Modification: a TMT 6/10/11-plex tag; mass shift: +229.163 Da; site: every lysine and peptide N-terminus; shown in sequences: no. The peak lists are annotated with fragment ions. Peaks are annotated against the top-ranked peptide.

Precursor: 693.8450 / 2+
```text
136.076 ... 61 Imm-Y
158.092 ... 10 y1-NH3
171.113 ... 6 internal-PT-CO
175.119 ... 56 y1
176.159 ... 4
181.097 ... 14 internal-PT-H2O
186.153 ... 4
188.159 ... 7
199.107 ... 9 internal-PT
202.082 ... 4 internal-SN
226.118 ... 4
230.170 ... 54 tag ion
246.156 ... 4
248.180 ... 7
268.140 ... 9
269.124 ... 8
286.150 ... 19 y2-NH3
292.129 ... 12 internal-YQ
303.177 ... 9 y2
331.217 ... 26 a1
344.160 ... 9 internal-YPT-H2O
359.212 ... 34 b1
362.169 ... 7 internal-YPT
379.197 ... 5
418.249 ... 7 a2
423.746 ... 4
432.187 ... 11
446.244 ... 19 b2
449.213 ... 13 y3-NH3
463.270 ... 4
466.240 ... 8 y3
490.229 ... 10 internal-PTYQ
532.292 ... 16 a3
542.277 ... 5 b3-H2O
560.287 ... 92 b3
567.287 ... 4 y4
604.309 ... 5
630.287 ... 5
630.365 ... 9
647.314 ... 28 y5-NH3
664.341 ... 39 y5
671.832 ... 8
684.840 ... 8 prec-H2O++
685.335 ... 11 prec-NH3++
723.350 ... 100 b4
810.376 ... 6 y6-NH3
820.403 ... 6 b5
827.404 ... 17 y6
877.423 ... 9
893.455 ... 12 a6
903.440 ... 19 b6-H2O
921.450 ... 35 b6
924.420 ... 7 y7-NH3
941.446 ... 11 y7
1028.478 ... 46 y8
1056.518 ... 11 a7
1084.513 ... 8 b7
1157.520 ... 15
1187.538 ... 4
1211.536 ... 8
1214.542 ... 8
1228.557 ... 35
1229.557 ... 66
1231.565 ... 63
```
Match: ESNYPTYQR (near certain)
Modifications: only the fixed ones; Theoretical neutral mass: 1385.6778 Da; Precursor error: -1.7 ppm; Matched intensity: 74%; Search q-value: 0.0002; Organism: Drosophila melanogaster; Neutral mass: 1385.675 Da

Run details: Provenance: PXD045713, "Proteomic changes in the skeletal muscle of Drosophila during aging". The analysed material came from Drosophila melanogaster. Thoraces (50 per sample) homogenised in 8 M urea, LysC/trypsin digestion, TMT 10-plex labelling, pooled, basic pH reverse-phase fractionation, acidic pH C18 nanoLC-MS/MS on Orbitrap Fusion, data-dependent HCD. Experimental condition: run type: fraction series; strain: w1118; material: thorax (skeletal muscle), male; mixed conditions: age 1 week and 8 weeks; fraction: 1. The peptides come from proteins digested with trypsin. The peptide ions were fragmented by HCD; the mass spectrometer was Orbitrap Fusion.